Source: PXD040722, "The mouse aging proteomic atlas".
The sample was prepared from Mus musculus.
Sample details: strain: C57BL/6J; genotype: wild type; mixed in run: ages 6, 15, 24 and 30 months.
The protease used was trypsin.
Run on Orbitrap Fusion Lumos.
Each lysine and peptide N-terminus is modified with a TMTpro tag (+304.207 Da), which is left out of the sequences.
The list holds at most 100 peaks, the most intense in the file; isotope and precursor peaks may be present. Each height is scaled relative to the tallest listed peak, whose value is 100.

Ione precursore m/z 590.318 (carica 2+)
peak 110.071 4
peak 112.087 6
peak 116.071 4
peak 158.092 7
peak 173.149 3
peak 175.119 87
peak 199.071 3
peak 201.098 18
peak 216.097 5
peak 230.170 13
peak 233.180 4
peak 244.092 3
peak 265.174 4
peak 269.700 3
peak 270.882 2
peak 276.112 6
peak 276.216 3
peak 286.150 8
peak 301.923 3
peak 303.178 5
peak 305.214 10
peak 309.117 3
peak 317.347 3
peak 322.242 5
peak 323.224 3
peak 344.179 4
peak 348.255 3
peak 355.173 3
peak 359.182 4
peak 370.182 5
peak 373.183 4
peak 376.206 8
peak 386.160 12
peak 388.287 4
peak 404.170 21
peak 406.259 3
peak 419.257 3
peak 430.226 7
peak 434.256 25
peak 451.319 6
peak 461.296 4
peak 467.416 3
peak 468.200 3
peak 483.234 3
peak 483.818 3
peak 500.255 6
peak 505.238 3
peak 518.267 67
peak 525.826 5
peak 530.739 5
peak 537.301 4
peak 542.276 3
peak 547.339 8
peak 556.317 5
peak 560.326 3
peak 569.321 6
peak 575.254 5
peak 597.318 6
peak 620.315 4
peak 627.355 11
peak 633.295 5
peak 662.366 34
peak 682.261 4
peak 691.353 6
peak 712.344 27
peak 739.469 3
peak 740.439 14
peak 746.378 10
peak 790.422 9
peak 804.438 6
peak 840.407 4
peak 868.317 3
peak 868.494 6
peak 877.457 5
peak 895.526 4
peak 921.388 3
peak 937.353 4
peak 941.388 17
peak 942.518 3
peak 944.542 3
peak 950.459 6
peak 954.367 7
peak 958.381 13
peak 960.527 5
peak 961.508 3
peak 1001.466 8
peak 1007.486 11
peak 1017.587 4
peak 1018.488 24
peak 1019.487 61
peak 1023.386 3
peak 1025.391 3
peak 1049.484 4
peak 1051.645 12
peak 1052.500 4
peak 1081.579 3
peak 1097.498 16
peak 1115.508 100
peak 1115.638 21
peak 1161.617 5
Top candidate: ELDQSQR
How sure: firm, 99%
PTMs: only the fixed ones
Calculated mass: 1178.6216 Da
Explained intensity: 31%
Protein: Na(+)/H(+) exchange regulatory cofactor NHE-RF3 (Pdzk1, Q9JIL4)
Taxon: Mus musculus
Measured neutral mass: 1178.621 Da
Stretches of unproven order: none
Peak annotations:
* 112.087 = imm R-NH3
* 158.092 = y1-NH3
* 175.119 = y1
* 286.150 = y2-NH3
* 303.178 = y2
* 305.214 = tag ion
* 373.183 = y3-NH3
* 406.259 = a1
* 434.256 = b1
* 500.255 = y4-H2O
* 518.267 = y4
* 547.339 = b2
* 633.295 = y5
* 662.366 = b3
* 746.378 = y6
* 790.422 = b4
* 877.457 = b5